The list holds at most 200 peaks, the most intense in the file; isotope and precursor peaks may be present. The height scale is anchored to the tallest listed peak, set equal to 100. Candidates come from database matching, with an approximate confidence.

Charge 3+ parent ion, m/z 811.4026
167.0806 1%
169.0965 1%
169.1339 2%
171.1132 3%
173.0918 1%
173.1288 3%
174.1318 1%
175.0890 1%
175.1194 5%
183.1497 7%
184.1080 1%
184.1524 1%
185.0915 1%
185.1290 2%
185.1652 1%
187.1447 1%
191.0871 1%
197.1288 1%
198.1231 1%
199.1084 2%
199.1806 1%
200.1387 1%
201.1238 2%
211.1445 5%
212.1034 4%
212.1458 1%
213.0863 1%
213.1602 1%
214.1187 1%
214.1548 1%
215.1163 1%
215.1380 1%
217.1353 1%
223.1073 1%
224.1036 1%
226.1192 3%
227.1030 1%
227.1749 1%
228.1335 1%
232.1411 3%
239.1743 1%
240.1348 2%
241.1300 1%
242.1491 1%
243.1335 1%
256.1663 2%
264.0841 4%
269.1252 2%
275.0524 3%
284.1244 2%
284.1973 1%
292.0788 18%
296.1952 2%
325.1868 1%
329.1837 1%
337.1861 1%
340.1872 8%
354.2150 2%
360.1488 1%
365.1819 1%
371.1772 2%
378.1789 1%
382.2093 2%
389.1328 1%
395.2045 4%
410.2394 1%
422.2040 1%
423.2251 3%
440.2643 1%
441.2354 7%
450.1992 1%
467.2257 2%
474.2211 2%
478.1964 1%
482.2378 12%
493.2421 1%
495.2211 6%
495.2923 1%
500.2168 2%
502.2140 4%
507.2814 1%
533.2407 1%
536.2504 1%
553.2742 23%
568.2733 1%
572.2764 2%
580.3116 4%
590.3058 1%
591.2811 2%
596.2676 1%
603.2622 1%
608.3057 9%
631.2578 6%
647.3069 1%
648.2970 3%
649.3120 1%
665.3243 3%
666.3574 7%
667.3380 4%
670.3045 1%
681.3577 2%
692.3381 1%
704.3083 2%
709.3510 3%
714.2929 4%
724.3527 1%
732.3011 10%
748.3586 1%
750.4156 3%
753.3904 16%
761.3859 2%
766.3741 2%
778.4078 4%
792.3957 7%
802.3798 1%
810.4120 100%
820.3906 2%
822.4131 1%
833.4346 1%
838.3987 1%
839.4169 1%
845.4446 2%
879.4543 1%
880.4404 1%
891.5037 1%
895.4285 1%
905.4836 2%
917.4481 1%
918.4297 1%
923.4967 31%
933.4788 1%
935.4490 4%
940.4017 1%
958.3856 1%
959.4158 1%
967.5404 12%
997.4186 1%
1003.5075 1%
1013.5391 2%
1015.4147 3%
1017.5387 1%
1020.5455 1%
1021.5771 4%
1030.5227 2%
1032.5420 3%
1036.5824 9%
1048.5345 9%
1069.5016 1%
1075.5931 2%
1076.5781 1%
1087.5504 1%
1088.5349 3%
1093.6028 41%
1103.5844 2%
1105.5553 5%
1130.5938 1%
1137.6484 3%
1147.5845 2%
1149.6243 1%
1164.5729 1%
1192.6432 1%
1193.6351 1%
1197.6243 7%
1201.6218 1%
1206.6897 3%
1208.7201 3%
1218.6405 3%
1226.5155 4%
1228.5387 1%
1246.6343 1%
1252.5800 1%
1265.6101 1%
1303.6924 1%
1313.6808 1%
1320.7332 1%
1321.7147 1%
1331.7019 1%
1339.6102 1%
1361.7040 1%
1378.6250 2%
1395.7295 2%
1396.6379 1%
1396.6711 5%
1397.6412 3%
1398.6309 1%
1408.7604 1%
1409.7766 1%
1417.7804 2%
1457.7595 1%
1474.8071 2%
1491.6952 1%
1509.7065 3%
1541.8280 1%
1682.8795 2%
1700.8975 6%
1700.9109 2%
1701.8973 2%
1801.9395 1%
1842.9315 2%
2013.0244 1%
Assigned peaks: 175.1194 y1 | 232.1411 y2 | 395.2045 y3 | 482.2378 y4 | 553.2742 y5 | 666.3574 y6 | 753.3904 y7 | 923.4967 y9 | 1036.5824 y10 | 1093.6028 y11 | 1206.6897 y12 | 1320.7332 y13 | 1417.7804 y14 | 1474.8071 y15 | 1700.8975 y17 | 1801.9395 y18 | 292.0788 b2 | 389.1328 b3 | 502.2140 b4 | 631.2578 b5 | 732.3011 b6 | 1015.4147 b9 | 1226.5155 b11 | 1339.6102 b12 | 1396.6379 b13 | 1509.7065 b14 | 215.1163 y2-17 | 378.1789 y3-17 | 536.2504 y5-17 | 792.3957 y8-18 | 905.4836 y9-18 | 1075.5931 y11-18 | 1076.5781 y11-17 | 1303.6924 y13-17 | 1682.8795 y17-18 | 1013.5391 y20-18^2+ | 714.2929 b6-18 | 940.4017 b8-18 | 997.4186 b9-18 | 1378.6250 b13-18 | 1491.6952 b14-18 | 264.0841 a2 | 474.2211 a4 | 603.2622 a5 | 704.3083 a6 | 171.1132 internal IG | 173.1288 internal SL-28 | 183.1497 internal PI-28 | 184.1080 internal PN-28 | 185.1290 internal LA | 199.1084 internal TP | 199.1806 internal LI-28 | 200.1387 internal NI-28 | 201.1238 internal SL | 211.1445 internal PI | 212.1034 internal PN | 215.1380 internal IE-28 | 227.1030 internal PE | 227.1749 internal LI | 228.1335 internal NI | 243.1335 internal IE | 269.1252 internal GPN | 284.1244 internal PEG | 284.1973 internal IGL | 325.1868 internal PNI | 329.1837 internal GSLA | 340.1872 internal PIE | 371.1772 internal C(+57.02)PI | 382.2093 internal GPNI | 441.2354 internal PIET | 495.2211 internal PEGPN | 495.2923 internal PNIGL | 500.2168 internal C(+57.02)PIE | 608.3057 internal PEGPNI | 174.1318 internal SL-28 13C | 184.1524 internal PI-28 13C | 212.1458 internal PI 13C | 1701.8973 y17 13C
Hits: {"MC(+57.02)PIETPEGPNIGLIGSLASYGR": "secure"}
Modifications: carbamidomethylation on C2
Precursor mass error: -0.7 ppm
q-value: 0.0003
From protein: DNA-directed RNA polymerase subunit beta (rpoB, A0ABY3Z409)
Residues whose order the peaks leave open: M1-C2, P7-E8, I15-G16

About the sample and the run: Source species: Streptomyces rimosus subsp. rimosus. Recorded for this sample: material: cells. Proteins were digested with trypsin. Acquisition instrument: Q Exactive HF. These are deconvoluted peaks, so an ion of higher charge, the precursor included, can appear at its 1+ m/z.